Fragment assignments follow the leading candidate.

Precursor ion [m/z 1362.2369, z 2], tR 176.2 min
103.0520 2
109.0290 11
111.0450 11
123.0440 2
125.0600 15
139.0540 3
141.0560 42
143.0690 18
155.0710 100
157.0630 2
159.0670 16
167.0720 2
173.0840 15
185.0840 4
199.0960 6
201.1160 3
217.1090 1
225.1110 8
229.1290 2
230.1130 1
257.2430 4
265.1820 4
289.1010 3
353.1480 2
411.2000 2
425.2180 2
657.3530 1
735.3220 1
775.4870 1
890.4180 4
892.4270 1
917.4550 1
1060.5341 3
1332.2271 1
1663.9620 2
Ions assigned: y8 = 890.4180; y10 +GI = 1060.5341; b13 = 1663.9620
Leading candidate: (tmtpro)-QIVEILTAYASAVGIGTTQVQQE (60%)
Observed mass: 2722.459 Da

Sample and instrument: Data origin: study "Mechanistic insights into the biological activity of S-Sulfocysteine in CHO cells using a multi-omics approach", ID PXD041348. Derived from Cricetulus griseus. Sample details: run type: fraction series; strain: CHO-K1 GS; material: cells; extract: tryptic peptides, high pH reversed-phase fraction; fraction: fraction 4. Protein cleavage by trypsin. Spectra were acquired on timsTOF Pro.